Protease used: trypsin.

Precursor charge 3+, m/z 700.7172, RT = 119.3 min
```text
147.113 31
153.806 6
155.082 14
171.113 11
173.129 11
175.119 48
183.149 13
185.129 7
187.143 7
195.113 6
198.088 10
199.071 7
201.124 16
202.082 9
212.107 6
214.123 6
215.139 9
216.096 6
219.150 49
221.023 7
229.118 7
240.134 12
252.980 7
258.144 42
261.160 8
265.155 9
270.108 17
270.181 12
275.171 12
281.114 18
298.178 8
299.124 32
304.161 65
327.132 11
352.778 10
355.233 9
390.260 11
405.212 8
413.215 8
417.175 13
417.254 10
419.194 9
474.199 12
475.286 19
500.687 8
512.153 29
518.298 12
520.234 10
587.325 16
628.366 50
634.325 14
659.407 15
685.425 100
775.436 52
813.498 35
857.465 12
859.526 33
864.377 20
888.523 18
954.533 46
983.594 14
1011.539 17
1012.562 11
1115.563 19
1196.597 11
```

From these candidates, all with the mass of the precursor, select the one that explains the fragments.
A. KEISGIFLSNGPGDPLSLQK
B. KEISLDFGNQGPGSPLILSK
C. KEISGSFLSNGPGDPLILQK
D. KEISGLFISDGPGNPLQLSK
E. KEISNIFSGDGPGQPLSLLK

(A)

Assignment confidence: very strong, 99%
Labelled peaks: 147.113 (y1) | 240.134 (b2-H2O) | 258.144 (b2) | 270.108 (int. PGD) | 275.171 (y2) | 298.178 (int. PLS) | 327.132 (int. GPGD) | 405.212 (int. SGIF) | 475.286 (y4) | 628.366 (b6) | 685.425 (y6) | 775.436 (b7) | 857.465 (y8) | 888.523 (b8) | 954.533 (y9) | 1011.539 (y10)